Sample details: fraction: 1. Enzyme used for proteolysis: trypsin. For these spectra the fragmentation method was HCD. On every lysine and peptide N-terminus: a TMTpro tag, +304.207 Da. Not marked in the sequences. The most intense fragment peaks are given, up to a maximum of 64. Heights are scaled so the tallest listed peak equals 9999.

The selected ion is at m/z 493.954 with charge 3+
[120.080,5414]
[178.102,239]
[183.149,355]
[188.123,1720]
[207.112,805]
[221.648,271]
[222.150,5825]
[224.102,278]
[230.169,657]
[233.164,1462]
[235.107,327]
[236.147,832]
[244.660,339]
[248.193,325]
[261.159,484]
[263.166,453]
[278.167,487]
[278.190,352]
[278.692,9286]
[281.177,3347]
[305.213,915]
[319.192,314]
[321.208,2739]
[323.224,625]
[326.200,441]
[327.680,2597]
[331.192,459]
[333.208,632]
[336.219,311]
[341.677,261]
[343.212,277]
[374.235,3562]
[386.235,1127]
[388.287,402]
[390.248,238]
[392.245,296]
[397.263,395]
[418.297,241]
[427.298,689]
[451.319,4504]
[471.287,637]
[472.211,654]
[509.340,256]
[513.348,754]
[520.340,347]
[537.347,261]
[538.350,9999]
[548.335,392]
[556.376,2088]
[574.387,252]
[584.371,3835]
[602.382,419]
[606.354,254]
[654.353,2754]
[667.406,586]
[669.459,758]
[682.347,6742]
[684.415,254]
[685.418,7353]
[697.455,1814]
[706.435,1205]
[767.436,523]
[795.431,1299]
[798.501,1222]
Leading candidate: S[Phospho]PIIFSK 99%
Elemental formula: C54[13C]14H113N10[15N]4O19P
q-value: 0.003
Order not fixed by the main ion series: P2-I3
Identified fragments: y2 (538.350), y3 (685.418), b3 (682.347), immonium F (120.080), y1 (451.319), b3-H3PO4 (584.371), a3 (654.353), b4-H3PO4 (697.455), internal IF-CO (233.164), b4 (795.431), y4 (798.501), intact tag (305.213), internal FS-CO (207.112), b1 (472.211), b2-H3PO4 (471.287), y3-H2O (667.406), a4 (767.436), internal IF (261.159), y2-H2O (520.340), internal FS (235.107), y3 2+ (343.212)